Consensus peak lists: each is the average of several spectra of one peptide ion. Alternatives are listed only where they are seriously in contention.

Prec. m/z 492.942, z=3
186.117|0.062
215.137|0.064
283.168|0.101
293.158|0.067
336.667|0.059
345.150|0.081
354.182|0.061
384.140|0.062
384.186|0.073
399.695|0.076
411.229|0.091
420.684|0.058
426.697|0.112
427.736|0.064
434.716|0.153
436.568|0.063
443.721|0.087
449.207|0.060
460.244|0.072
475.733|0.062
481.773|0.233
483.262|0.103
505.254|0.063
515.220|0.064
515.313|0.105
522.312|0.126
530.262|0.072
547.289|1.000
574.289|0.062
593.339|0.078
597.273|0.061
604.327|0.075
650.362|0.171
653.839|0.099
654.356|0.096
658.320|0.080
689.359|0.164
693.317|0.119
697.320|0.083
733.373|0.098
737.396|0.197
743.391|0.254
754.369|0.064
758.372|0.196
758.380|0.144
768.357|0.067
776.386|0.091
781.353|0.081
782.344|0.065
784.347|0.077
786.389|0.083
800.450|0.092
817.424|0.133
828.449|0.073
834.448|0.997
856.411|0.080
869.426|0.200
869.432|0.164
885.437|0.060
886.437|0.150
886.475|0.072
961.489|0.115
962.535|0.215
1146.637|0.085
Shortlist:
1) VAC[Carbamidomethyl]AIKPSGAPLHR - 99%
Mods: carbamidomethylation on C3 | Chemical formula: C64H109N21O17S | Theoretical neutral mass: 1475.8031 Da | Matched intensity: 32% | Order not fixed by the main ion series: A4-I5, P11-R14
Explained peaks:
345.150	int. C[Carbamidomethyl]AI
481.773	y9++
522.312	y4
574.289	b12-H2O++
593.339	y5
650.362	y6
653.839	y12++
689.359	y13++
737.396	y7
817.424	y8-NH3
834.448	y8
962.535	y9
1146.637	y11

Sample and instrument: The sample originates from Zea mays. Fragmented by CID.